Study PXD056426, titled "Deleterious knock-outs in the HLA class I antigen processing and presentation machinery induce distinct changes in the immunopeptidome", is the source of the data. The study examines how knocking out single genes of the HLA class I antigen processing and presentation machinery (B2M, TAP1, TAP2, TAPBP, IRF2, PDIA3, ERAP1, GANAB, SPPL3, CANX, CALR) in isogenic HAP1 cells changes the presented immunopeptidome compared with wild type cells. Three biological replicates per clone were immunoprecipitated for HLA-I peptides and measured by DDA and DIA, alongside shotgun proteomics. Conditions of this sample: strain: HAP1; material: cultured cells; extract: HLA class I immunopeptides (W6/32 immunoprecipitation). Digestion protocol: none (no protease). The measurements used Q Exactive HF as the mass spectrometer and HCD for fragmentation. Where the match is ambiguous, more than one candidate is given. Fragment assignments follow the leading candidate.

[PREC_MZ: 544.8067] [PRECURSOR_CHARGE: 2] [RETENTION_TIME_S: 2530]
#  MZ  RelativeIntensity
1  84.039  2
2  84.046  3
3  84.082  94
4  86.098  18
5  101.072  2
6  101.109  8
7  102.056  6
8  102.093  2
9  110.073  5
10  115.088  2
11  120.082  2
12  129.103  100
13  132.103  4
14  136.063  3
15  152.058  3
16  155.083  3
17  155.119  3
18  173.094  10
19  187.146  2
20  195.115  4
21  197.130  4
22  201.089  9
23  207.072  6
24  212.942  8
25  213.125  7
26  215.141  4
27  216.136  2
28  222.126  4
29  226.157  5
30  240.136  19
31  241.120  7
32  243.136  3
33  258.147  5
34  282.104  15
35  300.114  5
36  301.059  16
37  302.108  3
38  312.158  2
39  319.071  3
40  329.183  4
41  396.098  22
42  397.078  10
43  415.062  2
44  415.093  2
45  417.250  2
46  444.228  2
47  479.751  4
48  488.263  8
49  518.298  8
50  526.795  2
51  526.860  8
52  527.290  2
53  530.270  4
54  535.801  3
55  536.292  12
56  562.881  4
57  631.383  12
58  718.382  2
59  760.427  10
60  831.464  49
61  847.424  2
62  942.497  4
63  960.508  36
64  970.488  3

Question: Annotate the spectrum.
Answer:
* 84.08 = Imm-K-NH3
* 831.46 = y7
* 960.51 = y8
* 240.14 = b2-H2O
* 86.10 = Imm-L/I
* 631.38 = y5
* 536.29 = precursor-NH3²⁺
* 760.43 = y6
* 518.30 = y4
* 101.11 = a1
* 241.12 = b2-NH3
* 102.06 = Imm-E
* 258.15 = b2
* 942.50 = y8-H2O
* 132.10 = y1
* 329.18 = b3
* 84.05 = Imm-E-H2O
* 243.14 = y2-H2O
* 535.80 = precursor-H2O²⁺
* 417.25 = y3
* 312.16 = b3-NH3

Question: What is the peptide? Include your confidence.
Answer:
- KEAELTREL [secure]

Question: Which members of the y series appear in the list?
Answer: y1, y3, y4, y5, y6, y7 and y8.

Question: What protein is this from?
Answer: Unconventional myosin-X (MYO10, Q9HD67), residues 870 to 878.

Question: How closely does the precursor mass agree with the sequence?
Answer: From the calculated m/z, 544.8009, an error of +10.6 ppm follows.

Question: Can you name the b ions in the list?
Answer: b2 and b3.